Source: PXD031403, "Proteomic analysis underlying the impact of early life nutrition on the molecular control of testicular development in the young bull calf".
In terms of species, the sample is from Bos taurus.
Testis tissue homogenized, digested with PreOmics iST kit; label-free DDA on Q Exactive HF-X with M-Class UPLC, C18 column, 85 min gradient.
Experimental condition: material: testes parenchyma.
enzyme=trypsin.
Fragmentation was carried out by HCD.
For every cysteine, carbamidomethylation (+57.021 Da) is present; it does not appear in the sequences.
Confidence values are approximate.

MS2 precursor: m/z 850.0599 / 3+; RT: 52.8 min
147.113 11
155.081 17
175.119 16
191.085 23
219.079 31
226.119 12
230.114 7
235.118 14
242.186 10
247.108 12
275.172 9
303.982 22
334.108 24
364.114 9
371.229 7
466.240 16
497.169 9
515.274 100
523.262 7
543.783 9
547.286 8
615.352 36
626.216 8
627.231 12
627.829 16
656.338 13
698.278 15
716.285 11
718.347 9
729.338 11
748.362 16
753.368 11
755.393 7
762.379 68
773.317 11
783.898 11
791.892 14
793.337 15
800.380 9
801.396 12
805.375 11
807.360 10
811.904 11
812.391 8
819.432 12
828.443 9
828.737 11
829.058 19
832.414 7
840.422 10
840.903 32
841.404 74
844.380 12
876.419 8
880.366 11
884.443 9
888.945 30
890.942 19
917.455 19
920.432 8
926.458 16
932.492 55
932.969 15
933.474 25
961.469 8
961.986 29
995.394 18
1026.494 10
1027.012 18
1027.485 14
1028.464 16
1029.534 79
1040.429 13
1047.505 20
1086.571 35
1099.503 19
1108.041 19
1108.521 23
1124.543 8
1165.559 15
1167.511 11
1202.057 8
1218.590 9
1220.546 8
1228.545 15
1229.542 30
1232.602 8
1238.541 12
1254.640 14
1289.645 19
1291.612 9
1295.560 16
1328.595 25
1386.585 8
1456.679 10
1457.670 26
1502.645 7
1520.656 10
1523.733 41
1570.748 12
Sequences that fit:
* M(+15.99)ADYEAASAVPHATAEQLETSPSR (firm)
Modifications: oxidation on M1; Chemical formula: C106H166N30O41S; Calculated mass: 2547.1547 Da; Share of listed intensity explained: 28%; Protein match: Mitochondrial import inner membrane translocase subunit Tim10 B (TIMM10B, Q3SZW4); Location: 82-105; Order taken from the database: M1-A2, S8-A9, P11-H12, T14-A15, L18-E19, T20-S23
Peak assignments: 155.08 = b2-CH4SO, 175.12 = y1, 191.09 = a2, 219.08 = b2, 230.11 = int(AAS), 334.11 = b3, 497.17 = b4, 547.29 = y5, 626.22 = b5, 753.37 = y14-H2O++, 762.38 = y14++, 807.36 = b16-H2O++, 811.90 = y15++, 844.38 = precursor-NH3+++, 880.37 = b17++, 890.94 = y17++, 917.46 = y8, 926.46 = y18++, 961.99 = y19++, 1026.49 = y20++, 1099.50 = y21-NH3++, 1108.04 = y21++, 1165.56 = y22++, 1218.59 = y11, 1289.65 = y12, 1502.65 = b15, 1523.73 = y14